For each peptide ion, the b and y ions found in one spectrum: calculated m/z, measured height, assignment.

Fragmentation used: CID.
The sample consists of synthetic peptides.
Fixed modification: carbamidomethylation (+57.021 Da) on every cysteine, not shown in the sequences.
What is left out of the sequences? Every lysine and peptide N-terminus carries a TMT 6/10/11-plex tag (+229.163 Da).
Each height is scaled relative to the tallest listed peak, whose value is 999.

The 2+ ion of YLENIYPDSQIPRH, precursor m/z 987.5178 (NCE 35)
393.234   90 <b1>
409.231   60 <y3>
426.720   30 <y7²⁺>
475.246   20 <y8²⁺>
506.318   120 <b2>
522.315   20 <y4>
556.778   10 <y9²⁺>
635.360   270 <b3>
670.341   10 <y11²⁺>
737.405   999 <y6>
749.403   350 <b4>
791.405   40 <y13²⁺>
852.432   20 <y7>
862.487   420 <b5>
909.983   350 <b13²⁺>
949.485   430 <y8>
1025.551   390 <b6>
1112.548   250 <y9>
1122.603   20 <b7>
1225.632   80 <y10>
1237.630   629 <b8>
1339.675   190 <y11>
1452.721   40 <b10>
1468.718   80 <y12>
1565.805   130 <b11>
1581.802   70 <y13>
1662.858   20 <b12>
1818.959   230 <b13>

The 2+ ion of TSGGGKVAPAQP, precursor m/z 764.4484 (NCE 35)
412.219   20 <y4>
473.790   20 <b6²⁺>
483.256   10 <y5>
523.324   50 <b7²⁺>
558.843   180 <b8²⁺>
607.369   20 <b9²⁺>
642.887   130 <b10²⁺>
706.917   999 <b11²⁺>
946.572   20 <b6>
1045.641   40 <b7>
1116.678   110 <b8>
1284.768   20 <b10>

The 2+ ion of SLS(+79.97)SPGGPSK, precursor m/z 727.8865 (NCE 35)
317.202   170 <b1>
337.705   40 <y5²⁺>
376.276   360 <y1>
386.232   20 <y6²⁺>
430.286   180 <b2>
463.308   60 <y2>
513.247   60 <y8²⁺>
560.361   240 <y3>
569.789   20 <y9²⁺>
597.285   110 <b3>
617.382   210 <y4>
674.403   559 <y5>
684.317   679 <b4>
771.456   999 <y6>
781.369   210 <b5>
838.391   60 <b6>
858.488   839 <y7>
895.412   120 <b7>
1025.487   100 <y8>
1079.497   50 <b9>
1138.571   60 <y9>

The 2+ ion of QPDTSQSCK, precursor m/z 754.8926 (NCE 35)
358.229   470 <b1>
376.276   120 <y1>
419.718   10 <y5²⁺>
455.282   40 <b2>
527.755   40 <y7²⁺>
536.306   120 <y2>
570.308   619 <b3>
576.282   50 <y8²⁺>
623.338   120 <y3>
671.356   80 <b4>
838.429   70 <y5>
886.447   40 <b6>
939.477   649 <y6>
973.479   40 <b7>
1054.504   40 <y7>
1133.509   60 <b8>
1151.556   999 <y8>

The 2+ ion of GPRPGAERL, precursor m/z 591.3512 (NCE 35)
287.192   29 <b1>
288.203   174 <y2>
383.232   14 <b6²⁺>
448.259   217 <y8²⁺>
525.804   999 <b8²⁺>
540.346   145 <b3>
642.357   159 <y6>
765.457   43 <b6>
894.500   405 <b7>
895.511   246 <y8>